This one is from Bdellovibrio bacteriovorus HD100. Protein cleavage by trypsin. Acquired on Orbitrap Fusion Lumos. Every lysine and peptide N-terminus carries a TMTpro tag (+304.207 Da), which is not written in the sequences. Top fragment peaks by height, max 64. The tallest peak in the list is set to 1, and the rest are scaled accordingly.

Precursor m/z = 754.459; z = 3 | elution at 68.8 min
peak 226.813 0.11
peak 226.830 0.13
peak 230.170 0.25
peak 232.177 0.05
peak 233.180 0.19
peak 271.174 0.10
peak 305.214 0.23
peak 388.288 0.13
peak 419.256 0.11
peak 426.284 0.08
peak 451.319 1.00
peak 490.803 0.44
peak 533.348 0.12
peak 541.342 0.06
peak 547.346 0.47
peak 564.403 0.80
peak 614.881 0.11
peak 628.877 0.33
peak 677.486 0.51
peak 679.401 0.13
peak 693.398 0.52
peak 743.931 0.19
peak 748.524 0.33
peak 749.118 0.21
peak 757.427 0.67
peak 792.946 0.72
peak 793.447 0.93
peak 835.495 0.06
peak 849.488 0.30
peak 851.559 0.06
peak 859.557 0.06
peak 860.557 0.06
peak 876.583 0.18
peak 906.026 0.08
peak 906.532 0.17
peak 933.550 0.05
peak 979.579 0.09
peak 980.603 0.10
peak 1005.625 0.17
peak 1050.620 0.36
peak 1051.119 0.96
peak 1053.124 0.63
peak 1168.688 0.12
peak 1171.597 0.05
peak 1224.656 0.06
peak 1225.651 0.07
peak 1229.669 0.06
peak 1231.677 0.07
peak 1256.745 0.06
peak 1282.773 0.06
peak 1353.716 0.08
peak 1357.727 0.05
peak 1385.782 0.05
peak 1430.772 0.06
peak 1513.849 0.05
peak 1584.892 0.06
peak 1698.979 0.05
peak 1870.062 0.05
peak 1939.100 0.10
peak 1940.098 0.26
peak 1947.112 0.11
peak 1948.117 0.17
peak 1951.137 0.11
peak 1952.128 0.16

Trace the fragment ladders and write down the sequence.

Precursor m/z = 754.459, charge = 3+, neutral mass = 2260.355 Da.

Here is the y series, read from the C-terminus and starting from water plus a proton (19.018):
y1 451.319: +432.301 = K(+304.21)
y2 564.403: +113.084 = L/I
y3 677.486: +113.083 = L/I
y4 748.524: +71.038 = A
y5 876.583: +128.059 = Q
y6 1005.625: +129.042 = E
y7 1168.688: +163.063 = Y
End of the y ladder to MH+: 1092.67 = unidentified residues

The b ladder begins at 1.007 (a proton) and is read from the N-terminus:
b1 419.256: +418.249 = N with the terminal +304.21
b2 851.559: +432.303 = K(+304.21)
b3 980.603: +129.044 = E
b5 1256.745: +276.142 = a gap consistent with L/I + Y
b6 1385.782: +129.037 = E
b7 1513.849: +128.067 = Q
b8 1584.892: +71.043 = A
Spacing between the final b ion and MH+ minus water: 658.46 = unidentified residues

Given the precursor mass, the b ion at 980.603 and the y ion at 1168.688 break bonds that are 113.08 apart: L/I

It matches NKELYEQALLK, which is 2260.361 Da by calculation. Telling L from I takes more than these masses.

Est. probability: 99%
Assignments: 451.319 is y1, 564.403 is y2, 677.486 is y3, 748.524 is y4, 876.583 is y5, 1005.625 is y6, 1168.688 is y7, 419.256 is b1, 851.559 is b2, 426.284 is b2 2+, 980.603 is b3, 490.803 is b3 2+, 547.346 is b4 2+, 1256.745 is b5, 628.877 is b5 2+, 1385.782 is b6, 693.398 is b6 2+, 1513.849 is b7, 757.427 is b7 2+, 1584.892 is b8, 792.946 is b8 2+, 849.488 is b9 2+, 906.026 is b10 2+, 859.557 is y5-NH3, 305.214 is whole tag, 793.447 is b8 2+ isotope, 860.557 is y5-NH3 isotope, 906.532 is b10 2+ isotope